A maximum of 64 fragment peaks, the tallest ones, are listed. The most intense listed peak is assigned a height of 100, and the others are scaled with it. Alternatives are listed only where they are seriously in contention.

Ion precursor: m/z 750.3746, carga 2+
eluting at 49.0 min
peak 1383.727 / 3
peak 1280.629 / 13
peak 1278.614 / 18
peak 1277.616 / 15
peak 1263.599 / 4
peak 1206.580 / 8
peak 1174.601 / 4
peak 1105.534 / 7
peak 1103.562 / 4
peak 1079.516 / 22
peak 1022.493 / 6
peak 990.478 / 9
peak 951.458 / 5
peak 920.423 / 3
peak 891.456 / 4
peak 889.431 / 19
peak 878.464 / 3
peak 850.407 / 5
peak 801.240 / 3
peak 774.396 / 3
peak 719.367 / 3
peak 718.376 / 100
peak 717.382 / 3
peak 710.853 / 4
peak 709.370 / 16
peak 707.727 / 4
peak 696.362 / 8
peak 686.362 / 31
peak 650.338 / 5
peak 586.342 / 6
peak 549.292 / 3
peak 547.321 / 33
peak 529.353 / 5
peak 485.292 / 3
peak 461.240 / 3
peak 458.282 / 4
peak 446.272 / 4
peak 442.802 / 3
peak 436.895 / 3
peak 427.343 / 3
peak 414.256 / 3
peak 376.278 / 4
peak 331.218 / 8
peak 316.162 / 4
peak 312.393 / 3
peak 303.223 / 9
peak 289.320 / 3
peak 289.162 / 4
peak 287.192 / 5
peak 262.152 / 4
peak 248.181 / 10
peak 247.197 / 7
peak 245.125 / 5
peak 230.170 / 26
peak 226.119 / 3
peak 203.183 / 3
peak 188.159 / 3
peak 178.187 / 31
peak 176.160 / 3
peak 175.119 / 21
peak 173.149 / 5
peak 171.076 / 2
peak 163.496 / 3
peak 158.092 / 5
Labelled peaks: y1-NH3 158.092 | y1 175.119 | cleaved tag 230.170 | y2-NH3 245.125 | y2 262.152 | a1 303.223 | y3-NH3 316.162 | b1 331.218 | b2-CH4SO 414.256 | y4 446.272 | b3-CH4SO 485.292 | y5 547.321 | b3 549.292 | b4-CH4SO 586.342 | b4 650.338 | b5-CH4SO 717.382 | precursor-CH4SO++ 718.376 | y7 719.367 | y8 850.407 | b7-CH4SO 889.431 | y9 951.458 | b8-CH4SO 990.478 | y10 1022.493 | b9-CH4SO 1103.562 | y11-CH4SO 1105.534 | b10-CH4SO 1174.601
Best hit: (tmt)-TM(ox)ATMGDTLASR [almost certain]
Modified residues: a TMT 6/10/11-plex tag on the N-terminus and oxidation on M2; Formula: C57[13C]4H107N16[15N]O22S2; Mass error: +1.6 ppm; Matched intensity: 53%; Cleavages seen: 9 of 11; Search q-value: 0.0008; Source protein: Protein transport protein Sec16A (SEC16A, O15027); Order not shown by the fragments: G6-D7, L9-A10

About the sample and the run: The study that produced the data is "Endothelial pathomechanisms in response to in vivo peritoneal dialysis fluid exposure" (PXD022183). In terms of species, the sample is from Homo sapiens. Micro-dissected arteriolar rings lysed in urea/thiourea/CHAPS buffer, FASP tryptic digestion, TMT 10-plex labelling, pooled, high-pH reverse-phase offline fractionation, low-pH nano-LC-MS/MS with data-dependent top-15 HCD on Orbitrap. Peptides were produced with trypsin as the protease. Peptides were fragmented with HCD and the spectra were recorded on Q Exactive.